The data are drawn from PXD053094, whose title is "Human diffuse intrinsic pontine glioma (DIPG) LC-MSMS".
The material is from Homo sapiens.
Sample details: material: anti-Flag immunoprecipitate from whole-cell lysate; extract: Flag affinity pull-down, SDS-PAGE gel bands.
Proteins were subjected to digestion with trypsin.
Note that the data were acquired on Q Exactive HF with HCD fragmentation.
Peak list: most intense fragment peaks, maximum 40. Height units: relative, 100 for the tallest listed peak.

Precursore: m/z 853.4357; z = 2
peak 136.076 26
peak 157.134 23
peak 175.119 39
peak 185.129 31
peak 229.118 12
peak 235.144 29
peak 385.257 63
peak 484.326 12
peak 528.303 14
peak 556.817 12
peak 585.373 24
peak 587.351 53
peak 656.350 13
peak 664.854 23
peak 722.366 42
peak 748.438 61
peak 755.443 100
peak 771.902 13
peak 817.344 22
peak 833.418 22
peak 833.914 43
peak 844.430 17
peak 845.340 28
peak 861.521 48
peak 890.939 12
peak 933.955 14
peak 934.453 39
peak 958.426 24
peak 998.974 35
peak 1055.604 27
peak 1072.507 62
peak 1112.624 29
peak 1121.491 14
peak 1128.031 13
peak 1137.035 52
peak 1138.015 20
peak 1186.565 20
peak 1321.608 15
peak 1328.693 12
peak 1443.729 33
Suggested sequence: YVDSEGH(cam)LYTVPIR (prob. 0.90)
PTMs: carbamidomethylation on H7
Precursor mass error: +5.7 ppm
Backbone bonds with an ion: 11 of 13
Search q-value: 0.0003
Protein match: Caveolin-1 (CAV1, Q03135)
Protein positions: 6-19
Organism: Homo sapiens
Measured neutral mass: 1704.857 Da
Labelled peaks:
peak 136.076 26 Imm-Y
peak 157.134 23 ?
peak 175.119 39 y1
peak 185.129 31 ?
peak 229.118 12 ?
peak 235.144 29 a2
peak 385.257 63 y3
peak 484.326 12 y4
peak 528.303 14 y8^2+
peak 556.817 12 y9^2+
peak 585.373 24 y5
peak 587.351 53 ?
peak 656.350 13 ?
peak 664.854 23 y11^2+
peak 722.366 42 y12^2+
peak 748.438 61 y6
peak 755.443 100 ?
peak 771.902 13 y13^2+
peak 817.344 22 a7
peak 833.418 22 ?
peak 833.914 43 ?
peak 844.430 17 precursor-18^2+
peak 845.340 28 b7
peak 861.521 48 y7
peak 890.939 12 ?
peak 933.955 14 ?
peak 934.453 39 ?
peak 958.426 24 b8
peak 998.974 35 ?
peak 1055.604 27 y8
peak 1072.507 62 ?
peak 1112.624 29 y9
peak 1121.491 14 b9
peak 1128.031 13 ?
peak 1137.035 52 ?
peak 1138.015 20 ?
peak 1186.565 20 ?
peak 1321.608 15 b11
peak 1328.693 12 y11
peak 1443.729 33 y12